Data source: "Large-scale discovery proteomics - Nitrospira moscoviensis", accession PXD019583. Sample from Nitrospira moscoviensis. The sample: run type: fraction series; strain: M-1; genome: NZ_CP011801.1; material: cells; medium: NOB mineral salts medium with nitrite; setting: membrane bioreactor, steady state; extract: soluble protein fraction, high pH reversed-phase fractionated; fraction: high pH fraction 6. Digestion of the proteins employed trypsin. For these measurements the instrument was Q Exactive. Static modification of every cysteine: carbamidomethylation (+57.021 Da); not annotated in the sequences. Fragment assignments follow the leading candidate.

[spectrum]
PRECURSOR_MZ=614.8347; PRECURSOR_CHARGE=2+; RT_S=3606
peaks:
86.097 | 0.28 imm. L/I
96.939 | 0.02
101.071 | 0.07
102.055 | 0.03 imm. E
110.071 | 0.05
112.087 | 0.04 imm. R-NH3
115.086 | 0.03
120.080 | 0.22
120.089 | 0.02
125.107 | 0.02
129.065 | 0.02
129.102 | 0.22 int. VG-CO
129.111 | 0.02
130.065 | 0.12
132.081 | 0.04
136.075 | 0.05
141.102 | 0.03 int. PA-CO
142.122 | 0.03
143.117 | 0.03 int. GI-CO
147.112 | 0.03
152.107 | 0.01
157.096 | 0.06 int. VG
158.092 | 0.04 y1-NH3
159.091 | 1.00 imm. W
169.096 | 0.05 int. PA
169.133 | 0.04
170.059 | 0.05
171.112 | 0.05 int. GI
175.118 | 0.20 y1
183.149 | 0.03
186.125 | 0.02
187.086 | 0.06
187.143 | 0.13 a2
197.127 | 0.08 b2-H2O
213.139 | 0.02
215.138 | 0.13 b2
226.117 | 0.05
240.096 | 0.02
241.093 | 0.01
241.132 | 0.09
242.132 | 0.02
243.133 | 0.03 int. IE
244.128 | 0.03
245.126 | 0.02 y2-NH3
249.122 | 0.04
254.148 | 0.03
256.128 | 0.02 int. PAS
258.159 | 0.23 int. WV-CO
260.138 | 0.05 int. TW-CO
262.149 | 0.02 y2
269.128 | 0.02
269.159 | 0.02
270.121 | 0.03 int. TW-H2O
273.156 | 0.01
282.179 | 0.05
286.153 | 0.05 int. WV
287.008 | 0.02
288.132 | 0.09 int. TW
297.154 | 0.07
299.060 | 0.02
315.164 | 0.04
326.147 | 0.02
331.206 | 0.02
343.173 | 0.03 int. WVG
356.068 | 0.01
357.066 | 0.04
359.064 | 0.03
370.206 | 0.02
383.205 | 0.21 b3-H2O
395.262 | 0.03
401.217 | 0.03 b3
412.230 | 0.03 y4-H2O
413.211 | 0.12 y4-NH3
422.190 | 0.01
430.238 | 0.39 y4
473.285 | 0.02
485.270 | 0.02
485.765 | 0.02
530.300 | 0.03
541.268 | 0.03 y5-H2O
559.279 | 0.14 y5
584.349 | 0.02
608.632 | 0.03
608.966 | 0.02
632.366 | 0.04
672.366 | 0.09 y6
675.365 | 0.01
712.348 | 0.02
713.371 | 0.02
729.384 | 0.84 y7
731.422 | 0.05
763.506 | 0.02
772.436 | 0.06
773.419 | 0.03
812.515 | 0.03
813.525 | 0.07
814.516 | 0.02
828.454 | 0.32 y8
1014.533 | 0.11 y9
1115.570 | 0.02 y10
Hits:
- LTWVGIEPASR: firm
Modified residues: none | Error: -5.1 ppm | Intensity explained: 70% | Backbone bonds with an ion: 9 of 10 | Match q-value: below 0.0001 | Source protein: Putative NADH-quinone oxidoreductase, subunit G (NITMOv2_0163, A0A0K2G6N0) | Residues: 889-899 | Species: Nitrospira moscoviensis | Measured neutral mass: 1227.655 Da | Stretches of unproven order: P8-A9